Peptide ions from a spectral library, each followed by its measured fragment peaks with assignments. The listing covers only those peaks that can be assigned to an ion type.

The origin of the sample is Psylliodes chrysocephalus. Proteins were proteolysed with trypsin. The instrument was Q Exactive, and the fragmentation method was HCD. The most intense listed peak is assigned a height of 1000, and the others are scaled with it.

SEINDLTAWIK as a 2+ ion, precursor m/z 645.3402
129.102(148) [y1-H2O]
130.086(131) [y1-NH3]
147.113(238) [y1]
159.092(75) [immonium W]
189.087(554) [a2]
200.139(60) [IN-CO internal]
215.139(80) [LT internal]
217.082(1000) [b2]
228.134(148) [IN internal]
260.196(234) [y2]
330.166(163) [b3]
343.160(106) [IND internal]
446.276(135) [y3]
517.313(138) [y4]
618.361(209) [y5]
731.446(166) [y6]
846.472(243) [y7]
960.515(492) [y8]
1073.598(205) [y9]
Confidence: 0.99

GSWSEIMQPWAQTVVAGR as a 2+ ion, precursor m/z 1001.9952
159.092(130) [immonium W]
175.119(32) [y1]
217.082(27) [SE internal]
232.140(61) [y2]
260.106(48) [MQ internal]
303.177(106) [y3]
313.127(57) [b3-H2O]
330.166(46) [SEI internal]
331.138(25) [b3]
400.159(35) [b4-H2O]
402.246(91) [y4]
403.161(25) [WSE internal]
418.171(28) [b4]
501.315(31) [y5]
529.203(113) [b5-H2O]
547.213(77) [b5]
602.364(47) [y6]
642.290(93) [b6-H2O]
660.303(75) [b6]
730.426(55) [y7]
773.331(43) [b7-H2O]
791.333(48) [b7]
801.462(60) [y8]
901.381(30) [b8-H2O]
919.392(27) [b8]
987.544(42) [y9]
1084.590(1000) [y10]
1195.619(44) [y11-NH3]
1212.649(257) [y11]
1326.663(28) [y12-NH3]
1343.687(363) [y12]
1456.773(116) [y13]
1585.806(35) [y14]
Confidence: 0.99

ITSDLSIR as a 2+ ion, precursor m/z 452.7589
86.097(1000) [immonium L/I]
175.119(102) [y1]
187.144(282) [a2]
197.128(60) [b2-H2O]
215.139(168) [b2]
375.237(39) [y3]
488.318(74) [y4]
603.341(41) [y5]
690.377(212) [y6]
791.426(117) [y7]
Confidence: 0.99

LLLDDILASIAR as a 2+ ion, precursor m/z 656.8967
175.119(121) [y1]
199.181(1000) [a2]
201.123(216) [SI internal]
227.175(786) [b2]
229.118(108) [LD internal]
246.154(51) [y2]
340.257(45) [b3]
342.203(64) [LLD internal]
344.144(190) [LDD internal]
359.240(41) [y3]
446.271(117) [y4]
455.283(52) [b4]
457.229(143) [LLDD internal]
517.309(342) [y5]
552.305(30) [b5-H2O]
570.319(125) [b5]
630.394(457) [y6]
743.482(177) [y7]
858.505(245) [y8]
973.531(532) [y9]
1086.614(674) [y10]
1199.698(29) [y11]
Confidence: 0.99

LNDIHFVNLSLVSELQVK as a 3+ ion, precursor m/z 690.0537
147.113(148) [y1]
173.129(218) [LS-CO internal]
183.113(143) [LS-H2O internal]
200.139(157) [a2]
201.124(258) [LS internal]
228.134(194) [b2]
242.150(175) [LQ internal]
246.181(135) [y2]
458.225(99) [SELQ internal]
477.246(122) [b8 2+]
487.324(218) [y4]
568.299(170) [b10-H2O 2+]
577.307(110) [b10 2+]
593.306(109) [b5]
616.368(167) [y5]
703.399(1000) [y6]
740.374(140) [b6]
802.467(709) [y7]
839.443(224) [b7]
915.556(254) [y8]
953.486(298) [b8]
1002.587(221) [y9]
1066.568(138) [b9]
1135.589(326) [b10-H2O]
1153.604(144) [b10]
Confidence: 0.99